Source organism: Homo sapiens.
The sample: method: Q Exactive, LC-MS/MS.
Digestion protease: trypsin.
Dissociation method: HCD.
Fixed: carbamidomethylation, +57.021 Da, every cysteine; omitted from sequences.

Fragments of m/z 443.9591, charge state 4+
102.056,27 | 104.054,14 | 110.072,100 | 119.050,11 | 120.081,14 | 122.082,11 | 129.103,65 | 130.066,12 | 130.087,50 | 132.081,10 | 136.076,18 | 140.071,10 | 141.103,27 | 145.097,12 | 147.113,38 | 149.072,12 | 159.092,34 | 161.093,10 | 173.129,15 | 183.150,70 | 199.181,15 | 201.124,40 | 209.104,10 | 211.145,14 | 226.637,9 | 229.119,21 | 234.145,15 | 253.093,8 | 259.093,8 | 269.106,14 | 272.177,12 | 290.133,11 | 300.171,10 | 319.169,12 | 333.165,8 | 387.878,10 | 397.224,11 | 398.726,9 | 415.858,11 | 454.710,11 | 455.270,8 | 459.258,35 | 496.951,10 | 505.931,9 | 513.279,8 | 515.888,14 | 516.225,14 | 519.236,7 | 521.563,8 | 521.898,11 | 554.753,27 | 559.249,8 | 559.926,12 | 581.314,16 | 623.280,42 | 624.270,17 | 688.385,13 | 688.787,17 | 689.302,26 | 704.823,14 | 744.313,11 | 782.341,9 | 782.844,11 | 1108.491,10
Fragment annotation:
| m/z | ion |
|---|---|
| 102.056 | immonium E |
| 104.054 | immonium M |
| 110.072 | immonium H |
| 129.103 | y1-H2O |
| 130.087 | y1-NH3 |
| 147.113 | y1 |
| 159.092 | immonium W |
| 183.150 | a2 |
| 209.104 | internal-HA |
| 211.145 | b2 |
| 234.145 | y2 |
| 259.093 | internal-EE |
| 269.106 | internal-MH |
| 272.177 | internal-IW-CO |
| 300.171 | internal-IW |
| 333.165 | b5 2+ |
| 397.224 | b3 |
| 415.858 | y10 3+ |
| 454.710 | y7 2+ |
| 519.236 | y8 2+ |
| 521.563 | y12 3+ |
| 521.898 | y12 3+ iso1 |
| 554.753 | y9 2+ |
| 559.249 | y13 3+ |
| 623.280 | y5 |
| 704.823 | b11 2+ |
| 1108.491 | y9 |
Top candidate: PIWMHAEEREEMSK
ID confidence: near certain, 99%
Could also be: nothing close
Mods: none; Chemical formula: C76H117N21O24S2; Calculated monoisotopic mass: 1771.8022 Da; Error: +2.9 ppm; Intensity explained: 55%; Bond coverage: 11 of 13; Taxon: Homo sapiens; Precursor neutral mass: 1771.807 Da; Residues the ladder does not order: E8-R9